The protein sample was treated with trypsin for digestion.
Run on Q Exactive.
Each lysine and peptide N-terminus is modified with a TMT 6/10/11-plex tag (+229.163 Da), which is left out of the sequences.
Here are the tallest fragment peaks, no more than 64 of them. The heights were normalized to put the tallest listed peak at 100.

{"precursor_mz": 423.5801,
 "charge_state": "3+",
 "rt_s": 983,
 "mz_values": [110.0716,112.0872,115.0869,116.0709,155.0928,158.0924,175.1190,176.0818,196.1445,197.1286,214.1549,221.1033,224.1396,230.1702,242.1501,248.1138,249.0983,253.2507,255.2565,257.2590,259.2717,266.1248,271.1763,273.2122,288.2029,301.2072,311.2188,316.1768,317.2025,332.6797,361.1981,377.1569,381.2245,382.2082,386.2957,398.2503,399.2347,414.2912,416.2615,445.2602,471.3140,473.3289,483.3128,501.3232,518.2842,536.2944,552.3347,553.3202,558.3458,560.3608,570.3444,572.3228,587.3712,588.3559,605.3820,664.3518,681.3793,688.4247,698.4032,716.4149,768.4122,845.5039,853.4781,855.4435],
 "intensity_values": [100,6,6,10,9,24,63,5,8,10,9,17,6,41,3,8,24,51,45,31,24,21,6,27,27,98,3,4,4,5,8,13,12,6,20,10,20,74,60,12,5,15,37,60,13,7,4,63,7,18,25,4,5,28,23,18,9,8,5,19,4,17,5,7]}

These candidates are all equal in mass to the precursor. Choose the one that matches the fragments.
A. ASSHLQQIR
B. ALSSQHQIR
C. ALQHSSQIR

B; ALSSQHQIR. Looking at matched b and y ions, we get 5 for A, 13 for B and 7 for C.

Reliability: near certain, 99%
Peak annotations:
110.07,Imm-H
112.09,Imm-R-NH3
158.09,y1-NH3
175.12,y1
214.15,internal QI-CO
230.17,tag ion
242.15,internal QI
266.12,internal QH
271.18,y2-NH3
273.21,a1
288.20,y2
301.21,b1
332.68,y5-NH3²⁺
386.30,a2
398.25,y3-H2O
399.23,y3-NH3
414.29,b2
416.26,y3
473.33,a3
483.31,b3-H2O
501.32,b3
536.29,y4-NH3
553.32,y4
560.36,a4
570.34,b4-H2O
588.36,b4
664.35,y5-NH3
681.38,y5
698.40,b5-H2O
716.41,b5
768.41,y6
853.48,b6
855.44,y7